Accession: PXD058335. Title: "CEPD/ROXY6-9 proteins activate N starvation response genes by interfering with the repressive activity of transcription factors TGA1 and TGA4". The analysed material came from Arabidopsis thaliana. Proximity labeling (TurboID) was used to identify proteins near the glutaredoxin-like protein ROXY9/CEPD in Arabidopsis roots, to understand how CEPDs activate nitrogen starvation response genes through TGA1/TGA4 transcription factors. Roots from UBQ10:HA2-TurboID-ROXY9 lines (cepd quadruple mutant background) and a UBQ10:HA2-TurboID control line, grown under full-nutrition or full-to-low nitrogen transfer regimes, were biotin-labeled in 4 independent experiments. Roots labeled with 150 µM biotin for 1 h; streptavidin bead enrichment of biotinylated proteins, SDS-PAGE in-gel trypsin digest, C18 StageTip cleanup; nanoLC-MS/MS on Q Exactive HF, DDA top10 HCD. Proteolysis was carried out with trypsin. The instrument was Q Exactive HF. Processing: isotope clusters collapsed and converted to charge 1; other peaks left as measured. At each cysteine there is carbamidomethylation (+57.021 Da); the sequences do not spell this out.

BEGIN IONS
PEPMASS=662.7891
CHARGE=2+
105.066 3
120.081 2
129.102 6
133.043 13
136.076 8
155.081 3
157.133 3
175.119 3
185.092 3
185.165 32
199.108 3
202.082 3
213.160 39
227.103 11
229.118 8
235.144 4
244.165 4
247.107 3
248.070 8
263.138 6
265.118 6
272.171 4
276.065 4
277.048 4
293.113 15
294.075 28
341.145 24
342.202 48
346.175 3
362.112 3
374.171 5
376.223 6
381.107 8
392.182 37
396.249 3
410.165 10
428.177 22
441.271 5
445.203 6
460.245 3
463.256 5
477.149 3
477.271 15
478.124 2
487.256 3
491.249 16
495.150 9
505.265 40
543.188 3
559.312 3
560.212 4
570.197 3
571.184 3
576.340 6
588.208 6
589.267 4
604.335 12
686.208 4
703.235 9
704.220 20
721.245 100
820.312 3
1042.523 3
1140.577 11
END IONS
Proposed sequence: IVEYVPENSCD (confidence 99%)
PTMs: only the fixed ones | Calculated monoisotopic mass: 1323.5653 Da | Precursor error: -1.2 ppm | Matched intensity: 83% | Cleavages seen: 7 of 10 | Measured neutral mass: 1323.564 Da | Peptide ends: one end was not made by the enzyme
Matched peaks:
294.075	y2
381.107	y3
495.150	y4
721.245	y6
820.312	y7
213.160	b2
342.202	b3
505.265	b4
604.335	b5
276.065	y2-H2O
478.124	y4-NH3
703.235	y6-H2O
704.220	y6-NH3
487.256	b4-H2O
185.165	a2
477.271	a4
576.340	a5
199.108	internal PE-CO
202.082	internal NS
227.103	internal PE
229.118	internal VE
235.144	internal YV-CO
248.070	internal SC
263.138	internal YV
265.118	internal EY-CO
293.113	internal EY
341.145	internal PEN
362.112	internal NSC
374.171	internal VEY-H2O
392.182	internal VEY
428.177	internal PENS
491.249	internal VEYV
588.208	internal PENSC
133.043	immonium C(cam)
136.076	immonium Y